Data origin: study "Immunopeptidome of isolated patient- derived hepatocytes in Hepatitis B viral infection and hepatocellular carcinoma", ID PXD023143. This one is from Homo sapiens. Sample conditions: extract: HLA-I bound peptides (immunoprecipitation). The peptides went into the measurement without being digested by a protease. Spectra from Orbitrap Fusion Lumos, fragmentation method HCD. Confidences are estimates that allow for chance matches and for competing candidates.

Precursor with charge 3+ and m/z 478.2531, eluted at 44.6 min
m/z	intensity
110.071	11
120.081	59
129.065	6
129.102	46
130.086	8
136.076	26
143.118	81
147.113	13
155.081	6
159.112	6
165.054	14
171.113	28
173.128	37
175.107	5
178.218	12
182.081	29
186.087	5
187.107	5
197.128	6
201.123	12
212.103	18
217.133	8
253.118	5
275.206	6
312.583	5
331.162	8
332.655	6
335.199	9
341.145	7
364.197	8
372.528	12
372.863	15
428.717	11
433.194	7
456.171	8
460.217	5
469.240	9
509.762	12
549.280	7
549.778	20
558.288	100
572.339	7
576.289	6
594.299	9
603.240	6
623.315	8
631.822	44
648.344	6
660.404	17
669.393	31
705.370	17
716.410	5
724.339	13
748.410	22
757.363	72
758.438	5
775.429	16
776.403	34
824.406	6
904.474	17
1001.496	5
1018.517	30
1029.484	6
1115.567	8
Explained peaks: 147.113 -> y1 | 275.206 -> y2 | 660.404 -> y6 | 775.429 -> y7 | 904.474 -> y8 | 1018.517 -> y9 | 509.762 -> y9²⁺ | 1115.567 -> y10 | 558.288 -> y10²⁺ | 372.528 -> y10³⁺ | 631.822 -> y11²⁺ | 171.113 -> b2 | 129.102 -> y1-H2O | 130.086 -> y1-NH3 | 1001.496 -> y9-NH3 | 549.280 -> y10-H2O²⁺ | 549.778 -> y10-NH3²⁺ | 623.315 -> y11-NH3²⁺ | 143.118 -> a2 | 173.128 -> SL-CO internal | 201.123 -> SL internal | 212.103 -> PN internal | 341.145 -> PNE internal | 456.171 -> PNED internal | 120.081 -> F immonium | 372.863 -> y10³⁺ 13C
Rank 1: AVFPNEDGSLQKK (high, 99%)
PTMs: none; Precursor error: +1.2 ppm; Share of listed intensity explained: 58%; Bond coverage: 8 of 12; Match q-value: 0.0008; Source protein: Heme-binding protein 1 (HEBP1, Q9NRV9); Residues: 85-97; Organism: Homo sapiens